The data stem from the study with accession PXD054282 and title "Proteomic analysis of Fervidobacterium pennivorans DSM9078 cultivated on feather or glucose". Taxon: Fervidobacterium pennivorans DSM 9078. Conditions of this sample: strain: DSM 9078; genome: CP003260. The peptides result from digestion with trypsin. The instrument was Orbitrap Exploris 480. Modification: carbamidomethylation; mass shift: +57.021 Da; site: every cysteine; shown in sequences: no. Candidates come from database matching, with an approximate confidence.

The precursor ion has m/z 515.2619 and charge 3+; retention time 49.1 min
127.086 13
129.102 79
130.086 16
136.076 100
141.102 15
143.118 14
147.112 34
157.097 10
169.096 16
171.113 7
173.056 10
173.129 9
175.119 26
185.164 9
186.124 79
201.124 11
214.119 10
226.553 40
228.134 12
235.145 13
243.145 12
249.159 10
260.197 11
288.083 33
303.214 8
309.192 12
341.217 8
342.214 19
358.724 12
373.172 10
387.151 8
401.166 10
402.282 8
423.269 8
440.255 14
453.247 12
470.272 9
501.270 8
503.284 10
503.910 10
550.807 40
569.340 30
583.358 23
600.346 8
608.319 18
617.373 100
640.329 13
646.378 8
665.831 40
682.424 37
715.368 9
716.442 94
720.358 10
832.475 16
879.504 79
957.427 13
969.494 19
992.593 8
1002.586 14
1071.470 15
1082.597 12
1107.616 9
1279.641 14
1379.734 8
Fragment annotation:
| m/z | ion |
|---|---|
| 147.112 | y1 +K |
| 260.197 | y2 +L |
| 503.284 | y4 +EN |
| 501.270 | y8^2 |
| 550.807 | y9^2 +V |
| 608.319 | y10^2 +D |
| 665.831 | y11^2 +D |
| 715.368 | y12^2 +V |
| 214.119 | b2 +NV |
| 129.102 | y1-H2O |
| 130.086 | y1-NH3 |
| 1082.597 | y9-H2O |
| 186.124 | a2 |
Assignment: NVDDVRNEVENLK (secure, 99%)
Mods: none
Formula: C63H106N20O25
Theoretical neutral mass: 1542.7638 Da
Error: +0.0 ppm
Matched intensity: 26%
Bond coverage: 8 of 12
Neutral mass: 1542.764 Da
Stretches of unproven order: R6-V9, E10-N11